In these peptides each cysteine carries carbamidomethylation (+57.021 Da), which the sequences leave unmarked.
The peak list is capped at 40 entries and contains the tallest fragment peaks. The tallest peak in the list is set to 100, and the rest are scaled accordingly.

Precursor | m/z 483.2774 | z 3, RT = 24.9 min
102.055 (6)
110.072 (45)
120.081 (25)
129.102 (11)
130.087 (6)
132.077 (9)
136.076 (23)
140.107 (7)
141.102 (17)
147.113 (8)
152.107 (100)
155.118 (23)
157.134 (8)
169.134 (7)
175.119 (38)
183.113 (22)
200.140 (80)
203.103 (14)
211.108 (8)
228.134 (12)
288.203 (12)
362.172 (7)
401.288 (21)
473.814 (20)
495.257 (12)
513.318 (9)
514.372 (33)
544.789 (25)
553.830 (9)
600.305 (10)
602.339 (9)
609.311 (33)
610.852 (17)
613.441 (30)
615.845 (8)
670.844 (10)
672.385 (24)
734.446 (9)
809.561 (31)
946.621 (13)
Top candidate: NINCHK(cr)VLLLR
Estimated confidence: firm
Modified residues: crotonylation on K6 | Calculated mass: 1446.8129 Da | Source protein: Lipopolysaccharide core biosynthesis protein WaaS (waaS, P27126) | Location: 88-98 | Measured neutral mass: 1446.810 Da
Annotation: a2 (200.14), imm. H (110.07), y1 (175.12), y4 (514.37), y6 (809.56), y5 (613.44), y3 (401.29), y7^2 (473.81), y9^2 (610.85), y7 (946.62), y2 (288.20), b2 (228.13), y8^2 (553.83), y9-NH3^2 (602.34), b2-NH3 (211.11)

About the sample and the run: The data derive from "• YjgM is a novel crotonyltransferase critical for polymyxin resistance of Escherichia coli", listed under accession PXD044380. The origin of the sample is Escherichia coli. Experimental condition: material: whole-cell protein; genotype: wild type; extract: crotonyl-lysine peptide enrichment. Proteins were digested with trypsin. Measured on Q Exactive (HCD).